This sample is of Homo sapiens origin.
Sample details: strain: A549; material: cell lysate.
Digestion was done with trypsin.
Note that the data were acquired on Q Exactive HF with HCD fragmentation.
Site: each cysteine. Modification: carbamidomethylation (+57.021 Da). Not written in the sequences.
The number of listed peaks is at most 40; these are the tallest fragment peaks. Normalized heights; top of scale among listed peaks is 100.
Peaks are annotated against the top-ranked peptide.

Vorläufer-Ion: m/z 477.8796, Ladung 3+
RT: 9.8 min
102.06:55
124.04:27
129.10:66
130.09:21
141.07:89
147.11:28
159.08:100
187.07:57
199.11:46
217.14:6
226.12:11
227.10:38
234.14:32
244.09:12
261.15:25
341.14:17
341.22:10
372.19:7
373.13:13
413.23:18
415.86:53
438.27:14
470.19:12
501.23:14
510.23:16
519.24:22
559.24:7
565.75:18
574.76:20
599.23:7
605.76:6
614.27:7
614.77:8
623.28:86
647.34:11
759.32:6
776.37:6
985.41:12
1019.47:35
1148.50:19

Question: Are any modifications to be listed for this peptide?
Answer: No, nothing to report.

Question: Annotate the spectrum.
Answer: 147.11 -> y1 +K, 261.15 -> y2 +N, 519.24 -> y4 +EE, 647.34 -> y5 +K, 776.37 -> y6 +E, 1019.47 -> y8 +NE, 510.23 -> y8^2, 1148.50 -> y9 +E, 574.76 -> y9^2, 623.28 -> y10^2 +P, 415.86 -> y10^3, 187.07 -> b2 +GE, 129.10 -> y1-H2O, 130.09 -> y1-NH3, 372.19 -> y3-H2O, 501.23 -> y4-H2O, 565.75 -> y9-H2O^2, 614.27 -> y10-H2O^2, 614.77 -> y10-NH3^2, 159.08 -> a2, 199.11 -> int. EP-CO, 227.10 -> int. EP, 244.09 -> int. EN, 341.14 -> int. PEN, 373.13 -> int. ENE, 470.19 -> int. EPEN, 599.23 -> int. PENEE, 102.06 -> imm(E)

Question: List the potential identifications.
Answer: GEPENEEKEENK
Reliability: almost certain, 99%